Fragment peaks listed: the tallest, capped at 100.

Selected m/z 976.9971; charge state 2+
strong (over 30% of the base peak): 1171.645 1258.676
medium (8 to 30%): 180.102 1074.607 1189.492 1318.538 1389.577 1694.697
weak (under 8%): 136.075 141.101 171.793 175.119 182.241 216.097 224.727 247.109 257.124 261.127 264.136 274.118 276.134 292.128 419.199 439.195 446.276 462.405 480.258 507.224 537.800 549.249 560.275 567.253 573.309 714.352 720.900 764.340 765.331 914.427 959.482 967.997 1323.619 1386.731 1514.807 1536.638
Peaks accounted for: 175.119 y1 +R, 446.276 y4 +ASL, 1074.607 y10, 537.800 y10^2+, 1171.645 y11 +P, 1258.676 y12 +S, 1386.731 y13 +Q, 1514.807 y14 +Q, 292.128 b2 +QY, 439.195 b3 +F, 567.253 b4 +Q, 274.118 b2-H2O, 549.249 b4-H2O, 764.340 b6-H2O, 765.331 b6-NH3, 264.136 a2, 967.997 prec-H2O^2+, 216.097 QS internal, 257.124 QQ internal, 276.134 FQ internal, 136.075 immonium Y
Peptide call: QYFQQSPPPGTYIASLR
Confidence: 99%
Alternative assignments: none
Modified residues: none
Chemical formula: C90H133N23O26
Monoisotopic mass: 1951.9792 Da
Explained intensity: 67%
Cleavages seen: 8 of 16
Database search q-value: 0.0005
Observed mass: 1951.980 Da

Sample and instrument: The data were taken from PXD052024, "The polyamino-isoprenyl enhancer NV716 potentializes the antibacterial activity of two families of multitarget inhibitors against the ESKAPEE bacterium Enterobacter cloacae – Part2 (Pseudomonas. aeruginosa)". Species: Pseudomonas aeruginosa BWHPSA046. Conditions of this sample: strain: PAO1; material: total cell lysate; extract: streptavidin enrichment of desthiobiotin-clicked proteins. Protease: trypsin. MS instrument: Q Exactive Plus. Where isotope peaks gave a fragment's charge, it was converted to its singly charged m/z.